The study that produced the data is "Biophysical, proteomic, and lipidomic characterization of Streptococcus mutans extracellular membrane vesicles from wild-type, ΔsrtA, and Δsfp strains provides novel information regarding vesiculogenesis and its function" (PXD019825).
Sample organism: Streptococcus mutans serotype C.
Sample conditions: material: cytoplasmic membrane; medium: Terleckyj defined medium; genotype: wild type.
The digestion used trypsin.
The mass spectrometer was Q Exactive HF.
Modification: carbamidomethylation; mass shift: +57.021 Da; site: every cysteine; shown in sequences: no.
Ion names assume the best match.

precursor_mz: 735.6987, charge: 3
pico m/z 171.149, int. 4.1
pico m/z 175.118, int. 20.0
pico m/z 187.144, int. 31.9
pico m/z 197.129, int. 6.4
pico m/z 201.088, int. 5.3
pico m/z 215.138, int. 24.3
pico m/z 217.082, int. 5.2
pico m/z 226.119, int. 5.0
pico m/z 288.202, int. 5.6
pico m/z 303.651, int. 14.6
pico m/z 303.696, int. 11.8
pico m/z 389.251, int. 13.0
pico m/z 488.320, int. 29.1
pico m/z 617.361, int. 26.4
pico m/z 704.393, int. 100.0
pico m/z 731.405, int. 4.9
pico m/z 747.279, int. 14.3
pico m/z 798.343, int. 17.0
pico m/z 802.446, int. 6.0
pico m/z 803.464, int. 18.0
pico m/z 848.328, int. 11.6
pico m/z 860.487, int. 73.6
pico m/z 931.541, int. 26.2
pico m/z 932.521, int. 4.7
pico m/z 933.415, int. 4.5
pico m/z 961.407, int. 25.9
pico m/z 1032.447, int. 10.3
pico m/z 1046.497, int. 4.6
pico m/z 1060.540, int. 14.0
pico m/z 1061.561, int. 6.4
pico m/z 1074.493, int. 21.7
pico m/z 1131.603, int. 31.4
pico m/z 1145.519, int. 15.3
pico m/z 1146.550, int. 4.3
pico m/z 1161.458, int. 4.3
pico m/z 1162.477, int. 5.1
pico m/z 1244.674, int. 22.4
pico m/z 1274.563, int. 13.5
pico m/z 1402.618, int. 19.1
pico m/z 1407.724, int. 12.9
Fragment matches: y1 = 175.118 | y2 = 288.202 | y3 = 389.251 | y4 = 488.320 | y5 = 617.361 | y6 = 704.393 | y7 = 803.464 | y8 = 860.487 | y11 = 1131.603 | y12 = 1244.674 | y13 = 1407.724 | y19(2+) = 1046.497 | b2 = 215.138 | b7 = 798.343 | b8 = 961.407 | b9 = 1074.493 | b10 = 1145.519 | b11 = 1274.563 | b13 = 1402.618 | b2-H2O = 197.129 | a2 = 187.144 | a8 = 933.415 | AE internal = 201.088 | SE internal = 217.082
Interpretation: ITEDMAHYIAEAGVSEVTIR, 0.99
Elemental formula: C95H153N25O33S | Share of listed intensity explained: 79% | Bond coverage: 15 of 19 | Protein: DNA-directed RNA polymerase subunit beta' (rpoC, Q8DS47) | Location: 869-888 | Species: Streptococcus mutans | Specificity: one end was not made by the enzyme | Order taken from the database: E3-H7